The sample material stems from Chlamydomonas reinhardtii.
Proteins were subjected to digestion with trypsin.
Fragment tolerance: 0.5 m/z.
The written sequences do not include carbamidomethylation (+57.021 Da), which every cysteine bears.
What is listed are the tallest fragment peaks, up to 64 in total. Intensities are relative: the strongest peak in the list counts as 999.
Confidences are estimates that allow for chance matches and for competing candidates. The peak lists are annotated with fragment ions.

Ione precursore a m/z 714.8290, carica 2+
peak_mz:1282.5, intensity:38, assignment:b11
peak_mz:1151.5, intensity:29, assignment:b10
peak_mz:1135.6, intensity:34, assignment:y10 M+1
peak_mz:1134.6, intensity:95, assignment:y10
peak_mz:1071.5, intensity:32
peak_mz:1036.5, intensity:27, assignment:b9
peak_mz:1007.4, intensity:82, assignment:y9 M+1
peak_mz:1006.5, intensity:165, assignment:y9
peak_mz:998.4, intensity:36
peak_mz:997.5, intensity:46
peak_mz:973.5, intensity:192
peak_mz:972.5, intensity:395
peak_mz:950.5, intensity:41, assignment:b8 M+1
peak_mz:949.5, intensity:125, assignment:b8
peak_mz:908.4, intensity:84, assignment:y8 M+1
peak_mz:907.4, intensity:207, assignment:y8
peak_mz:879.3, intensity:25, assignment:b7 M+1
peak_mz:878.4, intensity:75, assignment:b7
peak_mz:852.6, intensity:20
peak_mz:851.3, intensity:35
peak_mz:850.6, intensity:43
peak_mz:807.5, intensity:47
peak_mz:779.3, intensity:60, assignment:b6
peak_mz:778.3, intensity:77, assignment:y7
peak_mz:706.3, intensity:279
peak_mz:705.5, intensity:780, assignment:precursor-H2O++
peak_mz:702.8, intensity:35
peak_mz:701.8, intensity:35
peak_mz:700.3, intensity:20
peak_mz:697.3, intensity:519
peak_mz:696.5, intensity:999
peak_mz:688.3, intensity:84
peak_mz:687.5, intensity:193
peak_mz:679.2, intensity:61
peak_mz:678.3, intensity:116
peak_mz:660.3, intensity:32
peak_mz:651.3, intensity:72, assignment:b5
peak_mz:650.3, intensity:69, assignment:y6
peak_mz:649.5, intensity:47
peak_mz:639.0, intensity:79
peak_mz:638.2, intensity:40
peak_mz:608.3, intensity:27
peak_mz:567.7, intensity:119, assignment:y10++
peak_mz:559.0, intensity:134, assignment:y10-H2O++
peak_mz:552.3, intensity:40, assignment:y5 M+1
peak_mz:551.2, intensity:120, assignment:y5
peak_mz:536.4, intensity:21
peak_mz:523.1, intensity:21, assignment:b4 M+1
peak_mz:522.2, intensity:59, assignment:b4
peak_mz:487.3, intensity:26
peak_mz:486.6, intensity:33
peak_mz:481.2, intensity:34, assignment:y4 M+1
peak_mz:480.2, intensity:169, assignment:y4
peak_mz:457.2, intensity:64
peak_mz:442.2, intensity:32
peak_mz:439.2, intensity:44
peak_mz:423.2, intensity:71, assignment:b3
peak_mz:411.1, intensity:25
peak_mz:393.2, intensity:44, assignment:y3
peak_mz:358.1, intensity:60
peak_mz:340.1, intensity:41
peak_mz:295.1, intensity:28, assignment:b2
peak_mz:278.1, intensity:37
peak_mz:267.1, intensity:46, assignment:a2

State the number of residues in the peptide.
It has 12 residues.

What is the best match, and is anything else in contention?
MYQVEQVASDMK
Confidence in the match: 99%

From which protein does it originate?
Actin-related protein (CHLRE_06g249300v5, A0A2K3DLW2), residues 74 to 85.

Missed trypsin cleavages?
Zero missed sites.

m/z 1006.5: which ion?
For m/z 1006.5, the assignment is y9: the last 9 residues (VEQVASDMK), charge 1+.